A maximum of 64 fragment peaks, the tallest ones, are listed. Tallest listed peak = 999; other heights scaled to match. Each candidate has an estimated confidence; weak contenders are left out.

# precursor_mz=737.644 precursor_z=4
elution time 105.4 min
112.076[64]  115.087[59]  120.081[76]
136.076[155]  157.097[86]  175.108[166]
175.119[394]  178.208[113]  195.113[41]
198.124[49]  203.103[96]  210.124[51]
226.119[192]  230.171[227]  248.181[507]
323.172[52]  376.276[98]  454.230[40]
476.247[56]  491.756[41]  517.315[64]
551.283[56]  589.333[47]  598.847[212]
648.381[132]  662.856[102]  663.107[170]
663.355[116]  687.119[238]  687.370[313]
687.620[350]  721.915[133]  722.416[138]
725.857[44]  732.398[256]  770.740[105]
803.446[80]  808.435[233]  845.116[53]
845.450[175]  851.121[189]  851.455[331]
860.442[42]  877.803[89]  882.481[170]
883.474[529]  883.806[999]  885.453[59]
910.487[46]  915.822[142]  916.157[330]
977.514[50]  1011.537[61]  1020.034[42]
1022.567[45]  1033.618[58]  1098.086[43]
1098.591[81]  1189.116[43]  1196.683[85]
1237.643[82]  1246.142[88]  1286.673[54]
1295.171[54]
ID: (+229.16)-TTPPQLDSDGTYFVYSK(+229.16)LSVDR
Assignment confidence: 90%
Other possibilities: n/a
Calculated monoisotopic mass: 2946.5380 Da
Bonds covered: 10 of 21
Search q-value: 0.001
Observed mass: 2946.547 Da
Order not shown by the fragments: T1-D9, G10-T11, S16-K17, V20-D21
Fragment ions:
175.12,y(1)
230.17,intact tag
598.85,y(8)++
845.45,y(12)-NH3++
882.48,y(13)++
136.08,imm(Y)
722.42,y(10)++ M+1
721.92,y(10)++
648.38,y(9)++
1196.68,y(8)
803.45,y(11)++
120.08,imm(F)
517.32,y(7)++
1033.62,y(7)
551.28,internal-PPQLD
476.25,y(4)
323.17,internal-PPQ
589.33,y(5)
195.11,y(3)++
454.23,internal-PQLD

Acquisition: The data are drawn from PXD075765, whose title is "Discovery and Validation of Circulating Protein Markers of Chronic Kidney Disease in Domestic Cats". The sample derives from Felis catus. Digestion was done with trypsin. Instrument | Orbitrap Fusion Lumos.